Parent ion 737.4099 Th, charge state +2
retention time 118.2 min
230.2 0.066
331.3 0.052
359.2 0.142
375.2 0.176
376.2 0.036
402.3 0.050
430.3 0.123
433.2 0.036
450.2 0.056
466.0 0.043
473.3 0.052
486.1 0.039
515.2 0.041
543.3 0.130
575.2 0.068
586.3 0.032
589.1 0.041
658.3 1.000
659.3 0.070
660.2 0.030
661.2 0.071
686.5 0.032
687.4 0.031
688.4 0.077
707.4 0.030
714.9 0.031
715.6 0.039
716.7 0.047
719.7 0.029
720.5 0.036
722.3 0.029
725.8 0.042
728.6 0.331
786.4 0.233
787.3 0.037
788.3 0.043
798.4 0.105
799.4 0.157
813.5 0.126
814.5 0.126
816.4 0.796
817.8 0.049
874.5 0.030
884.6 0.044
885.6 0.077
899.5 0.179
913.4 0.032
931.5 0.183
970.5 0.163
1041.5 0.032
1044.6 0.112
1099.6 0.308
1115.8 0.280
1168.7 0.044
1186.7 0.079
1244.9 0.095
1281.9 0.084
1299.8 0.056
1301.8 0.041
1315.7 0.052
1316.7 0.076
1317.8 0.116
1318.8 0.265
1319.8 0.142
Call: (tmt)-EALDQLAESLR
Posterior probability: 0.99
Close rivals: none in contention
Elemental formula: C60[13C]4H109N16[15N]O22 | Intensity explained: 65% | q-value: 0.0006 | Species: Paratrimastix pyriformis | Order taken from the database: none
Peak assignments: 658.3 (b4) | 816.4 (y7) | 728.6 (p-H2O^2) | 1099.6 (b8) | 786.4 (b5) | 931.5 (y8) | 899.5 (b6) | 375.2 (y3) | 970.5 (b7) | 799.4 (y7-NH3) | 359.2 (b1) | 543.3 (b3) | 430.3 (b2) | 1044.6 (y9) | 798.4 (y7-H2O) | 1186.7 (b9) | 688.4 (y6) | 659.3 (b4+i) | 575.2 (y5) | 1299.8 (b10) | 331.3 (a1) | 402.3 (a2) | 1168.7 (b9-H2O) | 787.3 (b5+i) | 376.2 (y3+i) | 913.4 (y8-H2O)

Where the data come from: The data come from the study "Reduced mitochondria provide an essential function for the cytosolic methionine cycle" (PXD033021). The sample comes from Paratrimastix pyriformis. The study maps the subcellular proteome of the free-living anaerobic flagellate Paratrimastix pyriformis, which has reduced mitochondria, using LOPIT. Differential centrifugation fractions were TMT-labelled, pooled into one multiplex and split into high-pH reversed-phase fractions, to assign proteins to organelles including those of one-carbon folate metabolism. Recorded for this sample: material: cells; tmt channels: differential centrifugation subcellular fractions (LOPIT). Digestion of the proteins employed trypsin. Peptides were fragmented with CID and the spectra were recorded on Orbitrap Fusion. MS2 resolution: low (0.5 m/z tolerance).